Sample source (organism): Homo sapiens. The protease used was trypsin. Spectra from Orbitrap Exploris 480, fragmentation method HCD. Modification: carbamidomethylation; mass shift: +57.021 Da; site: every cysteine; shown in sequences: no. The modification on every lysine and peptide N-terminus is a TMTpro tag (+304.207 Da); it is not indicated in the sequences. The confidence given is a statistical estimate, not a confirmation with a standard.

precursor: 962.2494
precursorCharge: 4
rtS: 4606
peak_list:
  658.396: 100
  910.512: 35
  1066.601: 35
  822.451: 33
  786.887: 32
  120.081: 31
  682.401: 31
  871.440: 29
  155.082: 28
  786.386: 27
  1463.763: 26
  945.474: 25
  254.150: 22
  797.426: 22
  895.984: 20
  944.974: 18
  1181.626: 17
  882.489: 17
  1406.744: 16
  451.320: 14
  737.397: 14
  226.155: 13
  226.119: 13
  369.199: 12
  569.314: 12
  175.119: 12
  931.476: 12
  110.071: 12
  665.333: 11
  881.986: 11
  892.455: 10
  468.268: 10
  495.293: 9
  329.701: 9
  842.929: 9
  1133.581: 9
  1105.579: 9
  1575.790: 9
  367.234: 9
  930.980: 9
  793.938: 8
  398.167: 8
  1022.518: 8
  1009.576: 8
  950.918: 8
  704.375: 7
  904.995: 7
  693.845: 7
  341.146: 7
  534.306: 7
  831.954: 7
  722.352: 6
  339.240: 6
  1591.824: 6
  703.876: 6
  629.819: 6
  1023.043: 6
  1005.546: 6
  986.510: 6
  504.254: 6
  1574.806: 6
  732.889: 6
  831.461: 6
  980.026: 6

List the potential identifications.
- RAGS[Phospho]PPGPPGAGGQLGFPGVLQGPQDGVIDLTVGHR | near certain

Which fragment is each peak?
{"H immonium": 110.071, "F immonium": 120.081, "internal-PG": 155.082, "y1": 175.119, "internal-PQ": 226.119, "internal-PGV": 254.150, "b4-H3PO4++": 329.701, "internal-PQD": 341.146, "internal-PGVL": 367.234, "y3": 369.199, "internal-GPQD": 398.167, "y4": 468.268, "internal-PGVLQ": 495.293, "b7++": 504.254, "y5": 569.314, "b10++": 629.819, "b4-H3PO4": 658.396, "b11++": 665.333, "y6": 682.401, "b12++": 693.845, "y13++": 703.876, "y13++ M+1": 704.375, "b13++": 722.352, "b14-H3PO4++": 737.397, "b14++": 786.386, "b14++ M+1": 786.887, "b15-H3PO4++": 793.938, "y7": 797.426, "b16-H3PO4++": 822.451, "b15++": 842.929, "b16++": 871.440, "b17-H3PO4++": 895.984, "y8": 910.512, "b17++": 944.974, "b17++ M+1": 945.474, "y9": 1009.576, "y10": 1066.601, "y11": 1181.626, "y13": 1406.744, "y14": 1463.763, "y15-NH3": 1574.806, "y15": 1591.824}

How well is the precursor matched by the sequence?
Expected m/z 962.2497; deviation -0.4 ppm.

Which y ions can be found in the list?
y1, y3, y4, y5, y6, y7, y8, y9, y10, y11, y13, y14 and y15.